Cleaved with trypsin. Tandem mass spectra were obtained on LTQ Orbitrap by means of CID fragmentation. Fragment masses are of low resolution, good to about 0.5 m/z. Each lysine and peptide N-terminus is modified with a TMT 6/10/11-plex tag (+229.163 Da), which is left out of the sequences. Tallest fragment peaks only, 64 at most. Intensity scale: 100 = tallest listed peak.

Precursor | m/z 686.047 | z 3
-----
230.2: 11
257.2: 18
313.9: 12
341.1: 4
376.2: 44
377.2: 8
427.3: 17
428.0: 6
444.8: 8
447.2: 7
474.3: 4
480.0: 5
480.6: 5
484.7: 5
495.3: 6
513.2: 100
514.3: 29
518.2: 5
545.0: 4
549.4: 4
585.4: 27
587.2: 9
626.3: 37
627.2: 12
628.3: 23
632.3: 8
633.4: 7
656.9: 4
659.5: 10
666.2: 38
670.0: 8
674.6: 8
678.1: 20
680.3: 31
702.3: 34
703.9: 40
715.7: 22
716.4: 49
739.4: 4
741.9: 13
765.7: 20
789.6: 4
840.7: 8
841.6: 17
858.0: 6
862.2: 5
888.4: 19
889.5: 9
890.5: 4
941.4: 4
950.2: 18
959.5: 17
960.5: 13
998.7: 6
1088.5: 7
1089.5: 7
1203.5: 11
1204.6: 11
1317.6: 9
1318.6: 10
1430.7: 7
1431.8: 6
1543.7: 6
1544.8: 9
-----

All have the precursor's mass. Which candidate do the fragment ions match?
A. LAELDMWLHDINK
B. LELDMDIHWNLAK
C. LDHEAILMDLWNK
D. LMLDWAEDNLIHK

Answer: D, LMLDWAEDNLIHK.

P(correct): 0.99
Peaks accounted for: 513.2 y2; 376.2 y1; 626.3 y3; 702.3 b4; 680.3 parent-H2O+++; 514.3 y2 iso1; 715.7 b10++; 678.1 y9++; 888.4 b5; 257.2 y2++; 959.5 b6; 427.3 y5++; 960.5 b6 iso1; 313.9 y3++; 627.2 y3 iso1; 1203.5 b8; 659.5 b9++; 889.5 b5 iso1; 1317.6 b9; 587.2 b3; 377.2 y1 iso1; 1430.7 b10; 1088.5 b7; 495.3 y2-H2O; 1431.8 b10 iso1; 1543.7 b11; 739.4 y4; 545.0 b7++; 474.3 b2; 549.4 y7++; 941.4 b6-H2O